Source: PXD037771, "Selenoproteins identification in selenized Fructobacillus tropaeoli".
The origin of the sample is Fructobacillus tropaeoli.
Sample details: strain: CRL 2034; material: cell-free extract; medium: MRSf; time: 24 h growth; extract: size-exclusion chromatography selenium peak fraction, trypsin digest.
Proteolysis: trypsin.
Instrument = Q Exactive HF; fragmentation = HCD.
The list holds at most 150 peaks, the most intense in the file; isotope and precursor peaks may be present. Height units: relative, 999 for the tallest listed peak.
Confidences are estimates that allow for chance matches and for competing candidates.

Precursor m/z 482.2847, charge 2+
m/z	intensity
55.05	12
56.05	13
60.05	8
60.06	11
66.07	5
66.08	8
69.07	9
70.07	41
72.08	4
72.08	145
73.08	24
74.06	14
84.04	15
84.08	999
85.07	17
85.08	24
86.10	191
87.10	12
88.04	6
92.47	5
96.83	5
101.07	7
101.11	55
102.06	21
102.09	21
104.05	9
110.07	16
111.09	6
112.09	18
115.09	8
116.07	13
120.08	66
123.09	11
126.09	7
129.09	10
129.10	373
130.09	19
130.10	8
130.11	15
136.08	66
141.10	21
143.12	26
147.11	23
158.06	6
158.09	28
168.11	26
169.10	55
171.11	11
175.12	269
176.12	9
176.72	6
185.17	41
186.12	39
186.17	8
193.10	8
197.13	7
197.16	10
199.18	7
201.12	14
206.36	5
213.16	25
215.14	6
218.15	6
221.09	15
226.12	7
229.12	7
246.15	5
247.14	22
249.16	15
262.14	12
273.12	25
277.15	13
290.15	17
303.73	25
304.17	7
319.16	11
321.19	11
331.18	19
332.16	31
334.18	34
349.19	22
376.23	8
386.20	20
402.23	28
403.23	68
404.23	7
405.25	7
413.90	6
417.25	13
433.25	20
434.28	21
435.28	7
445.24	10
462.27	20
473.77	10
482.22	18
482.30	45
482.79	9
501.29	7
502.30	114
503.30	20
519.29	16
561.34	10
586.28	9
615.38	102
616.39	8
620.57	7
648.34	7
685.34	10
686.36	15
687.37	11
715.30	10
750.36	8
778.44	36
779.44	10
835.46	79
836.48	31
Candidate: KGYLVIDR
Confidence: 0.99
Other possibilities: none close
Molecular formula: C44H74N12O12
Monoisotopic mass: 962.5549 Da
Precursor mass error: -0.1 ppm
Intensity explained: 69%
Bonds covered: 7 of 7
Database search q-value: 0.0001
Source protein: Probable transcriptional regulatory protein FTRO_0012340 (FTRO_0012340, A0A3F3H6B3)
Residues: 136-143
Taxon: Fructobacillus tropaeoli
Measured neutral mass: 962.555 Da
Order not shown by the fragments: none
Peak assignments: 72.08 = imm(V); 73.08 = imm(V) M+1; 84.08 = imm(K-NH3); 85.08 = imm(K-NH3) M+1; 86.10 = imm(L/I); 87.10 = imm(L/I) M+1; 88.04 = imm(D); 101.11 = a1; 112.09 = imm(R-NH3); 136.08 = imm(Y); 158.09 = y1-NH3; 168.11 = b2-H2O; 169.10 = b2-NH3; 175.12 = y1; 176.12 = y1 M+1; 185.17 = internal LV-CO; 186.12 = b2; 186.17 = internal LV-CO M+1; 193.10 = internal GY-CO; 201.12 = internal ID-CO; 213.16 = internal LV; 221.09 = internal GY; 229.12 = internal ID; 249.16 = internal YL-CO; 273.12 = y2-NH3; 277.15 = internal YL; 290.15 = y2; 321.19 = a3; 331.18 = b3-H2O; 332.16 = b3-NH3; 334.18 = internal GYL; 349.19 = b3; 386.20 = y3-NH3; 403.23 = y3; 404.23 = y3 M+1; 433.25 = internal GYLV; 434.28 = a4; 435.28 = a4 M+1; 445.24 = b4-NH3; 462.27 = b4; 473.77 = p-NH3 2+; 502.30 = y4; 503.30 = y4 M+1; 561.34 = b5; 615.38 = y5; 616.39 = y5 M+1; 778.44 = y6; 779.44 = y6 M+1; 835.46 = y7